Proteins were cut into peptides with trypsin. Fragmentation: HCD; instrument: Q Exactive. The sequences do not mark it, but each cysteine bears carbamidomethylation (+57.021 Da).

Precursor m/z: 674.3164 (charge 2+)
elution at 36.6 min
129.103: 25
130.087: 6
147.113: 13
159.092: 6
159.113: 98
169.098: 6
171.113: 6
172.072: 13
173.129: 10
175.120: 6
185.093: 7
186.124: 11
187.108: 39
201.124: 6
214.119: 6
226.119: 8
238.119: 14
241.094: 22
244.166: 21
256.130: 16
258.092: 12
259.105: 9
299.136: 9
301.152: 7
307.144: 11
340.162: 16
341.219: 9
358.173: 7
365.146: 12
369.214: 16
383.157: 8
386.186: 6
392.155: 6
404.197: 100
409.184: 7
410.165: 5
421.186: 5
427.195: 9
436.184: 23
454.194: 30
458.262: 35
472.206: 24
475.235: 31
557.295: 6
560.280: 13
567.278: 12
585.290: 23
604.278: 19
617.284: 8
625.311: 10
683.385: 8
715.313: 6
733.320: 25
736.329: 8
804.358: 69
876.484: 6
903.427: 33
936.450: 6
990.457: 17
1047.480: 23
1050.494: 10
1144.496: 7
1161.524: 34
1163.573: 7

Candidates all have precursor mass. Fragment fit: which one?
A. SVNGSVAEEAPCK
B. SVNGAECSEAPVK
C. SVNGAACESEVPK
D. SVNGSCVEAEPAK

The answer is A.

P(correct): 0.99
Peaks accounted for:
147.113,y1
307.144,y2
404.197,y3
475.235,y4
604.278,y5
733.320,y6
804.358,y7
903.427,y8
990.457,y9
1047.480,y10
1161.524,y11
187.108,b2
301.152,b3
358.173,b4
129.103,y1-H2O
130.087,y1-NH3
386.186,y3-H2O
715.313,y6-H2O
1144.496,y11-NH3
169.098,b2-H2O
340.162,b4-H2O
427.195,b5-H2O
159.113,a2
171.113,int. VA
172.072,int. NG
186.124,int. VN-CO
214.119,int. VN
241.094,int. NGS-H2O
258.092,int. PC
259.105,int. NGS